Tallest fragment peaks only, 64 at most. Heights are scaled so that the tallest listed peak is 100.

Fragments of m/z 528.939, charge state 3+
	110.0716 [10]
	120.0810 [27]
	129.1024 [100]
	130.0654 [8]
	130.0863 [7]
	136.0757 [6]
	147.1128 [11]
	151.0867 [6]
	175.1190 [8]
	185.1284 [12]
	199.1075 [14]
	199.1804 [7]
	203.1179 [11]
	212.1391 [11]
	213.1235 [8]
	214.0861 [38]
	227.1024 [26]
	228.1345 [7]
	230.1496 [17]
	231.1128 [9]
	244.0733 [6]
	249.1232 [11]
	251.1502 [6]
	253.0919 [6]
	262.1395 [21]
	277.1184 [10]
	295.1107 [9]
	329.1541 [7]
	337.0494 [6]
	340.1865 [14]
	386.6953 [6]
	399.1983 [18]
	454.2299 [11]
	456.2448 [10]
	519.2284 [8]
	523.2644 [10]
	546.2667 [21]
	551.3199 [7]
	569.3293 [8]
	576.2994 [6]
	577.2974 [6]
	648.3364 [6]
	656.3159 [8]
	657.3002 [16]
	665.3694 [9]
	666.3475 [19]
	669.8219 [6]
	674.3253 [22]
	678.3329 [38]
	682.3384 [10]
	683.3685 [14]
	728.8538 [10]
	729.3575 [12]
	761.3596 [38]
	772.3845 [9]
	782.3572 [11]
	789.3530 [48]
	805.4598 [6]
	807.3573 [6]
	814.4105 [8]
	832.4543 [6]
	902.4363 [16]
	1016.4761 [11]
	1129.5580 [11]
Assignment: KTPELNLDQFHDK [very high]
Modified residues: none; Chemical formula: C70H109N19O23; Monoisotopic mass: 1583.7944 Da; Bond coverage: 11 of 12; From protein: Calnexin (CANX, P27824); Residues: 170-182; Species: Homo sapiens; Neutral mass: 1583.795 Da; Order not fixed by the main ion series: P3-E4
Fragment annotation: 129.10 y1-H2O, 789.35 y6, 678.33 y11++, 120.08 F immonium, 227.10 int(PE), 674.33 y5, 262.14 y2, 546.27 y4, 666.35 b6-NH3, 399.20 y3, 230.15 b2, 902.44 y7, 657.30 y5-NH3, 340.19 int(PEL), 683.37 b6, 199.11 int(TP), 729.36 y12++ M+1, 147.11 y1, 454.23 int(PELN), 1129.56 y9, 212.14 b2-H2O, 1016.48 y8, 456.24 b4, 110.07 H immonium, 728.85 y12++, 523.26 p-NH3+++, 682.34 int(PELNLD), 569.33 b5, 213.12 b2-NH3, 656.32 y5-H2O, 130.09 y1-NH3, 551.32 b5-H2O, 228.13 int(LN), 329.15 y5-NH3++, 669.82 y11-NH3++, 253.09 int(HD)

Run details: organism=Homo sapiens. The technique used to fragment the peptides was HCD.